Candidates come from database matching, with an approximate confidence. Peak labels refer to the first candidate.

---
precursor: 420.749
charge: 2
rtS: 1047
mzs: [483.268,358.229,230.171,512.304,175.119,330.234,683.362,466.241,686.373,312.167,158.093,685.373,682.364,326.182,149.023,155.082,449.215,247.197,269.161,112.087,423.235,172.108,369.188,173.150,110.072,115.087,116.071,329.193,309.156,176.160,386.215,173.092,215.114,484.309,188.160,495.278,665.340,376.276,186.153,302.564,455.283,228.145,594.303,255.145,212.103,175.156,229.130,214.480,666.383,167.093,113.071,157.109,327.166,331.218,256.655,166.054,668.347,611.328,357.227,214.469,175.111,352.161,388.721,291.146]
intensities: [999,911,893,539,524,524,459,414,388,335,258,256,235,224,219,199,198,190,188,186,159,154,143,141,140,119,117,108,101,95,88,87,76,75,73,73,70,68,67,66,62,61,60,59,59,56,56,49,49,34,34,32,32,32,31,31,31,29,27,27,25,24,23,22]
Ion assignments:
175.119,y1
329.193,y3
386.215,y4
455.283,b3
512.304,b4
666.383,b6
157.109,y1-H2O
158.093,y1-NH3
255.145,y2-NH3
312.167,y3-NH3
369.188,y4-NH3
484.309,a4
112.087,imm. R-NH3
230.171,whole tag
Possible sequences:
#1 [TMT6plex]-PAGGGPR (confidence 0.30)
#2 [TMT6plex]-APGGPGR (confidence 0.20)
#3 [TMT6plex]-AGPGPGR (confidence 0.10)
Observed mass: 839.483 Da

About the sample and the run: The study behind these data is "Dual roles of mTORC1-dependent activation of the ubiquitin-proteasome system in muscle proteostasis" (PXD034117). Species of origin: Mus musculus. Conditions of this sample: material: skeletal muscle. The protein sample was treated with trypsin for digestion. The experiment used Q Exactive HF as its mass spectrometer.